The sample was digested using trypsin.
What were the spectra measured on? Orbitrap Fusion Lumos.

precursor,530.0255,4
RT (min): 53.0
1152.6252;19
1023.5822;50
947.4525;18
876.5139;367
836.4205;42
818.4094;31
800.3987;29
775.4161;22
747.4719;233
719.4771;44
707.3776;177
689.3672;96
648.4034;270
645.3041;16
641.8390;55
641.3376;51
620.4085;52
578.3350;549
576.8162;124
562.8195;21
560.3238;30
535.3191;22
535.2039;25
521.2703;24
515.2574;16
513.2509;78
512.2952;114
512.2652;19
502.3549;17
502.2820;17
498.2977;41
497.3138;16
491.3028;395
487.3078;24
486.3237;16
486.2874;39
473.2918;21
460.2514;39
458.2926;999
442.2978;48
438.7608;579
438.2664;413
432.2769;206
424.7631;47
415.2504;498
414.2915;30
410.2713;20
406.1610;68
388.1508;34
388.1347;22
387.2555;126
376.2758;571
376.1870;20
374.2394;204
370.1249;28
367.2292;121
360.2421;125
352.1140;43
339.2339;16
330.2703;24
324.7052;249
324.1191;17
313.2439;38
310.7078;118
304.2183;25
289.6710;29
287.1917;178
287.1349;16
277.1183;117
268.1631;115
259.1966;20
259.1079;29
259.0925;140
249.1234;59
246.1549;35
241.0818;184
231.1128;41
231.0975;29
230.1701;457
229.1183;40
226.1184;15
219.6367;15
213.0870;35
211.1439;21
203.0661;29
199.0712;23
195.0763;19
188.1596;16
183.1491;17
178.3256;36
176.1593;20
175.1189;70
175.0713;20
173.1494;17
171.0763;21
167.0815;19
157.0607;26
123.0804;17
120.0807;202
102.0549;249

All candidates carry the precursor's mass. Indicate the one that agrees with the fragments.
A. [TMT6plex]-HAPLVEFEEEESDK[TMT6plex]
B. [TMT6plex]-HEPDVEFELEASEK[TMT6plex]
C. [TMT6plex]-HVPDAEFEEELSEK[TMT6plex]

The answer is A. Matched ions (b and y): 23 for A, 2 for B and 2 for C.

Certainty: near certain, 99%
Peak labels:
376.2758 → y1
491.3028 → y2
246.1549 → y2++
578.3350 → y3
289.6710 → y3++
707.3776 → y4
836.4205 → y5
367.2292 → b1
438.2664 → b2
219.6367 → b2++
535.3191 → b3
268.1631 → b3++
648.4034 → b4
324.7052 → b4++
747.4719 → b5
374.2394 → b5++
876.5139 → b6
438.7608 → b6++
1023.5822 → b7
512.2952 → b7++
1152.6252 → b8
576.8162 → b8++
641.3376 → b9++
473.2918 → y2-H2O
560.3238 → y3-H2O
689.3672 → y4-H2O
818.4094 → y5-H2O
947.4525 → y6-H2O
339.2339 → a1
410.2713 → a2
620.4085 → a4
719.4771 → a5
175.0713 → int(SD-CO)
183.1491 → int(PL-CO)
203.0661 → int(SD)
211.1439 → int(PL)
229.1183 → int(VE)
231.0975 → int(EE-CO)
241.0818 → int(EE-H2O)
249.1234 → int(EF-CO)
259.0925 → int(EE)
259.1079 → int(EF-H2O)
277.1183 → int(EF)
370.1249 → int(EEE-H2O)
376.1870 → int(VEF)
388.1347 → int(EEE)
388.1508 → int(EFE-H2O)
406.1610 → int(EFE)
535.2039 → int(EFEE)
102.0549 → Imm-E
120.0807 → Imm-F
230.1701 → intact tag
641.8390 → b9++ iso1